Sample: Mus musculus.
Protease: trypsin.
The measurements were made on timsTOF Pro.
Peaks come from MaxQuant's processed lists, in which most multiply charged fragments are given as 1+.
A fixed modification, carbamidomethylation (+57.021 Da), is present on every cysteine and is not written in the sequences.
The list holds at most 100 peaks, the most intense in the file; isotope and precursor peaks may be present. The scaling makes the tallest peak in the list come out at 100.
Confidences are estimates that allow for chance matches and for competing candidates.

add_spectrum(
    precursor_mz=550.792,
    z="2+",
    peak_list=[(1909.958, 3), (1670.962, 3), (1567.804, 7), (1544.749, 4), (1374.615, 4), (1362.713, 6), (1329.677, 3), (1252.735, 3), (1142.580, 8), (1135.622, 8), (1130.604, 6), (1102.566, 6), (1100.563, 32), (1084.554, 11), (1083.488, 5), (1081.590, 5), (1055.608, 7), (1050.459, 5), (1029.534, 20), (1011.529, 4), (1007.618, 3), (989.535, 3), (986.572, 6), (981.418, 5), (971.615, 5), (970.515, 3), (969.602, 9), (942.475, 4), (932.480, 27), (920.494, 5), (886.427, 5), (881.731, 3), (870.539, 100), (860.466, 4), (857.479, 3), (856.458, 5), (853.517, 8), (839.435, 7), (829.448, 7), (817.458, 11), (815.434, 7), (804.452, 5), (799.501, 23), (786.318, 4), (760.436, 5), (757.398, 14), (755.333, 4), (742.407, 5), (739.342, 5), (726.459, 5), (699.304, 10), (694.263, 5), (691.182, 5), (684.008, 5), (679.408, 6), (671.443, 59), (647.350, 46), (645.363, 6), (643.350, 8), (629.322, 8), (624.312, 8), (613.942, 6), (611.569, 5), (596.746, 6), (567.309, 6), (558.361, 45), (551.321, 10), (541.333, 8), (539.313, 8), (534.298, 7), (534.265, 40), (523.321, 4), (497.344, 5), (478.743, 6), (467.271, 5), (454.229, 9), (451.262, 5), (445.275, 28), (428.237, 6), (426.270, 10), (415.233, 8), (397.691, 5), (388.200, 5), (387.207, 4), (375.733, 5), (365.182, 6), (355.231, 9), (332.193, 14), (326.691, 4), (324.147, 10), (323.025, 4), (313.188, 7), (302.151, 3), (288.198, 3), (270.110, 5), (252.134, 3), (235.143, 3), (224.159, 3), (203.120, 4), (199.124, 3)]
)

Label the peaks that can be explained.
534.265 y4; 647.350 y5; 760.436 y6; 817.458 y7; 932.480 y8; 1029.534 y9; 454.229 b5; 567.309 b6; 1011.529 y9-H2O

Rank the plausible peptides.
1. APDGLIFPDR (confidence 99%)

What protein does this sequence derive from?
Protein arginine N-methyltransferase 1 (Prmt1, Q9JIF0), residues 186 to 195.

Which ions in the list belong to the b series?
b5 and b6.

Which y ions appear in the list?
y4, y5, y6, y7, y8 and y9.

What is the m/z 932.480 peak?
m/z 932.480 is y8: the last 8 residues (DGLIFPDR), charge 1+.